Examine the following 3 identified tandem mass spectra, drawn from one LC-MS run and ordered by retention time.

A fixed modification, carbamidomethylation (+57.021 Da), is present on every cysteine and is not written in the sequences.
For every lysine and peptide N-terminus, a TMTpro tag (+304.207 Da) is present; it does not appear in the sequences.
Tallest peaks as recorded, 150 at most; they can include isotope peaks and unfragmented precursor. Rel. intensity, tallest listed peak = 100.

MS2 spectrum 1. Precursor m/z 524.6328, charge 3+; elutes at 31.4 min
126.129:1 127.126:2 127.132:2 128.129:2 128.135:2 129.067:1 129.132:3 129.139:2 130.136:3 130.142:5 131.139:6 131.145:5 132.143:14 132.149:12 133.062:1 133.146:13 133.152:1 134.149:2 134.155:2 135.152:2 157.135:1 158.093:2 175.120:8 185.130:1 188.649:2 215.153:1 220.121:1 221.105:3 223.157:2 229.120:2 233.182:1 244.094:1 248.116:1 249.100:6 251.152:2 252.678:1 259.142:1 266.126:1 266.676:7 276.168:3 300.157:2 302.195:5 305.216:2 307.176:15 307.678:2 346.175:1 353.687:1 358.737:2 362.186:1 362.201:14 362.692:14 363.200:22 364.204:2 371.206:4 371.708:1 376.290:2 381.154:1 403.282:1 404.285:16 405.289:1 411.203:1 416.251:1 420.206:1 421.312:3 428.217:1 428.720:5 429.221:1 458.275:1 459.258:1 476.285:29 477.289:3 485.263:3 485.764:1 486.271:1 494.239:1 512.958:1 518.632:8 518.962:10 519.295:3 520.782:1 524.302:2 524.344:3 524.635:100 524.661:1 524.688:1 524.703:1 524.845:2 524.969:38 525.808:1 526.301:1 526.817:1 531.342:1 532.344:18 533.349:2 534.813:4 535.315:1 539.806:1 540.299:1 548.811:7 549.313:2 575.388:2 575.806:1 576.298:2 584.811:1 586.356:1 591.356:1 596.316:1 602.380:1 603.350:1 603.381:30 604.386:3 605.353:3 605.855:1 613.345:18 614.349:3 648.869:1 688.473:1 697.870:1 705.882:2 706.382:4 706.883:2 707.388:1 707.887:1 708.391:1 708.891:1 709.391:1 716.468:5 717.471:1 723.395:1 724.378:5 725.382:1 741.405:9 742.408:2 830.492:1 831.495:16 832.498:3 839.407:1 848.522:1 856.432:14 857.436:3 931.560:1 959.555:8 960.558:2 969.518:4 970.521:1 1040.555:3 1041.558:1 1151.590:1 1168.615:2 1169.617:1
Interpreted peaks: y1 +R = 175.12; y2 +T = 276.17; y3 +S = 363.20; y4 +L = 476.29; y5 +H = 613.35; y5++ = 307.18; y6 +Q = 741.41; y6++ = 371.21; y7 +D = 856.43; y7++ = 428.72; y8 +L = 969.52; y8++ = 485.26; y9 +A = 1040.56; y9++ = 520.78; y10 +Q = 1168.62; y10++ = 584.81; b1 +V = 404.29; b2 +Q = 532.34; b3 +A = 603.38; b4 +L = 716.47; b5 +D = 831.50; b6 +Q = 959.56; b7++ +H = 548.81; b8++ +L = 605.35; b9++ +S = 648.87; y1-NH3 = 158.09; y2-NH3 = 259.14; y3-NH3 = 346.18; y4-H2O = 458.28; y4-NH3 = 459.26; y5-NH3 = 596.32; y6-H2O = 723.40; y6-NH3 = 724.38; y6-H2O++ = 362.20; y6-NH3++ = 362.69; y7-NH3 = 839.41; y7-NH3++ = 420.21; y10-NH3 = 1151.59; y10-H2O++ = 575.81; y10-NH3++ = 576.30; b3-NH3 = 586.36; b7-H2O++ = 539.81; b7-NH3++ = 540.30; a1 = 376.29; a3 = 575.39; a4 = 688.47; a6 = 931.56; parent-H2O+++ = 518.63; parent-NH3+++ = 518.96; parent+++ = 524.64; internal AL-CO = 157.14; internal AL = 185.13; internal HL-CO = 223.16; internal LD = 229.12; internal DQ = 244.09; internal HL = 251.15; internal QH = 266.13; internal ALD = 300.16; internal DQH = 381.15; internal QALD = 428.22; internal LDQH = 494.24; intact tag = 305.22; reporter ion = 126.13; reporter ion = 127.13; reporter ion = 127.13; reporter ion = 128.13; reporter ion = 128.14; reporter ion = 129.13; reporter ion = 129.14; reporter ion = 130.14; reporter ion = 130.14; reporter ion = 131.14; reporter ion = 131.15; reporter ion = 132.14; reporter ion = 132.15; reporter ion = 133.15; reporter ion = 133.15; reporter ion = 134.15; reporter ion = 134.16; reporter ion = 135.15; y5++ M+1 = 307.68; y3 M+1 = 364.20; y6++ M+1 = 371.71; b1 M+1 = 405.29; y7++ M+1 = 429.22; y4 M+1 = 477.29; y8++ M+1 = 485.76; parent-NH3+++ M+1 = 519.30; b2 M+1 = 533.35; b7++ M+1 = 549.31; b3 M+1 = 604.39; b8++ M+1 = 605.86; y5 M+1 = 614.35; b4 M+1 = 717.47; y6-NH3 M+1 = 725.38; y6 M+1 = 742.41; b5 M+1 = 832.50; y7 M+1 = 857.44; b6 M+1 = 960.56; y8 M+1 = 970.52; y9 M+1 = 1041.56; y10 M+1 = 1169.62
Interpretation: VQALDQHLSTR
Reliability: 0.99
Runners-up: nothing close
Species: Mus musculus

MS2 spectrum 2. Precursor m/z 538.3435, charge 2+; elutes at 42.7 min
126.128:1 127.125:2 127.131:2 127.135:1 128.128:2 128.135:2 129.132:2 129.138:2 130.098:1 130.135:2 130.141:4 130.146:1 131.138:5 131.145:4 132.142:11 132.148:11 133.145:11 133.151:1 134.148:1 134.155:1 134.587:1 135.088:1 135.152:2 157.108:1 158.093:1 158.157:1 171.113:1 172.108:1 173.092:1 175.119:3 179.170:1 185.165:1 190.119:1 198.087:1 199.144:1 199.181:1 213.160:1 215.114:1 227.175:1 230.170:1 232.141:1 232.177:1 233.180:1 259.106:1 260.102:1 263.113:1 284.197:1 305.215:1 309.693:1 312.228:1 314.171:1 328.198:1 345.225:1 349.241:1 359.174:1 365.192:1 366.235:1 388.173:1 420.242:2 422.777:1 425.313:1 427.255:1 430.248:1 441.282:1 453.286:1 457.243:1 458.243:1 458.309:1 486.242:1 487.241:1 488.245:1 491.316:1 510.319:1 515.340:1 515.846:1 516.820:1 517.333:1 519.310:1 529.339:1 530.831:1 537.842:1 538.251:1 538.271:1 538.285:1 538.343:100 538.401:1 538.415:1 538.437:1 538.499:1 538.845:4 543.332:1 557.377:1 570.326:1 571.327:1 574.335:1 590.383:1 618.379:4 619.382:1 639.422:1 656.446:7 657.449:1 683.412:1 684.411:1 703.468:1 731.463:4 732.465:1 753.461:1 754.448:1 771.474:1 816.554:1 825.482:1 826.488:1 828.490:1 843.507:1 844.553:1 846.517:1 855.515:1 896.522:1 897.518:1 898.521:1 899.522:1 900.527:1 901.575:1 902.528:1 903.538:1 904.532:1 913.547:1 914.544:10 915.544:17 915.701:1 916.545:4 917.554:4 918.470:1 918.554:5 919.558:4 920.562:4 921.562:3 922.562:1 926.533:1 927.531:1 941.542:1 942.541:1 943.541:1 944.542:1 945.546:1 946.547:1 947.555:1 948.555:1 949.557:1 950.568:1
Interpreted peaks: y1 +R = 175.12; y2 +G = 232.14; y3 +L = 345.23; y4 +I = 458.31; y5 +V = 557.38; y6 +V = 656.45; b1 +D = 420.24; b2 +V = 519.31; b3 +V = 618.38; b4 +I = 731.46; b5 +L = 844.55; b6 +G = 901.58; y1-H2O = 157.11; y1-NH3 = 158.09; y2-NH3 = 215.11; y3-NH3 = 328.20; y4-NH3 = 441.28; y6-NH3 = 639.42; a2 = 491.32; a3 = 590.38; a4 = 703.47; a5 = 816.55; parent-H2O++ = 529.34; parent++ = 538.34; internal ILG = 284.20; internal VVI = 312.23; internal VVIL = 425.31; intact tag = 305.22; reporter ion = 126.13; reporter ion = 127.13; reporter ion = 127.13; reporter ion = 127.14; reporter ion = 128.13; reporter ion = 128.14; reporter ion = 129.13; reporter ion = 129.14; reporter ion = 130.14; reporter ion = 130.14; reporter ion = 130.15; reporter ion = 131.14; reporter ion = 131.15; reporter ion = 132.14; reporter ion = 132.15; reporter ion = 133.15; reporter ion = 133.15; reporter ion = 134.15; reporter ion = 134.16; reporter ion = 135.15; b3 M+1 = 619.38; y6 M+1 = 657.45; b4 M+1 = 732.47
Interpretation: DVVILGR
Reliability: 0.99
Runners-up: nothing close
Species: Mus musculus

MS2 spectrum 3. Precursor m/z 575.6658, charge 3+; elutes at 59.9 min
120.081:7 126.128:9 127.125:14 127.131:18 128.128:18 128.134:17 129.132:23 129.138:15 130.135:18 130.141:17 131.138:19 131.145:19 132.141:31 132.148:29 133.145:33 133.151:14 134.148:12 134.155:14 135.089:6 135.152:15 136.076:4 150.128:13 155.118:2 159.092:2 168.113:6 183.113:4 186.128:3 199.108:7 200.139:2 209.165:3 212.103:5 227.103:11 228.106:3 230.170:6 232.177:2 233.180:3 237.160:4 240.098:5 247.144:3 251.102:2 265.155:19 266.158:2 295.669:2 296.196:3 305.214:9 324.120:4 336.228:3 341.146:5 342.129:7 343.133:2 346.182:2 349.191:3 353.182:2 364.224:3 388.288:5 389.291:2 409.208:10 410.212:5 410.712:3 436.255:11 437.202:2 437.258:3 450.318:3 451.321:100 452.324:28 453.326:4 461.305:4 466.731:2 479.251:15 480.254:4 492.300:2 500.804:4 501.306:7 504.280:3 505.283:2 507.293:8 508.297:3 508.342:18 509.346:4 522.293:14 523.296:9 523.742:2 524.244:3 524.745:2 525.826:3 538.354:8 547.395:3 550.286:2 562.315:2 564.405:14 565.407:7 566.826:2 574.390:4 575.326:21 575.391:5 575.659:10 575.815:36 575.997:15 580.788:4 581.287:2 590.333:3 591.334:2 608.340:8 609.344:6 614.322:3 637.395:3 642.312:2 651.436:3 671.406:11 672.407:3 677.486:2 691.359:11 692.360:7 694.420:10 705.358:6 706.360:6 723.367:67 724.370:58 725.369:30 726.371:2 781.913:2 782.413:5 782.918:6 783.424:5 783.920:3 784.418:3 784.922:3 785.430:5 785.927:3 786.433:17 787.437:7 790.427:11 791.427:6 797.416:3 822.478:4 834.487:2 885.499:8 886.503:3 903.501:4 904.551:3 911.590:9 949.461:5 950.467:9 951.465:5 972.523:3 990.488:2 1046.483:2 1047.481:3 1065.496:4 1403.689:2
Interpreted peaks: y1 +K = 451.32; y2 +W = 637.40; y3 +G = 694.42; y4 +Q = 822.48; b2 +EQ = 562.32; b3 +E = 691.36; b4 +V = 790.43; b5 +L = 903.50; b5-H2O = 885.50; imm(W) = 159.09; intact tag = 305.21; reporter ion = 126.13; reporter ion = 127.13; reporter ion = 127.13; reporter ion = 128.13; reporter ion = 128.13; reporter ion = 129.13; reporter ion = 129.14; reporter ion = 130.14; reporter ion = 130.14; reporter ion = 131.14; reporter ion = 131.15; reporter ion = 132.14; reporter ion = 132.15; reporter ion = 133.15; reporter ion = 133.15; reporter ion = 134.15; reporter ion = 134.16; reporter ion = 135.15; y1 M+1 = 452.32; y1 M+2 = 453.33; b3 M+1 = 692.36; b4 M+1 = 791.43; b5-H2O M+1 = 886.50
Interpretation: EQEVLQGWK
Reliability: 0.99
Runners-up: nothing close
Species: Mus musculus

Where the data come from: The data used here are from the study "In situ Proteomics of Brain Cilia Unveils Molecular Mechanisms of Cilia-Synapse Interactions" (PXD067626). Sample species: Mus musculus. Experimental condition: extract: streptavidin-enriched biotinylated proteins; fraction: fraction 6. Enzyme: trypsin. Fragmentation mode: HCD.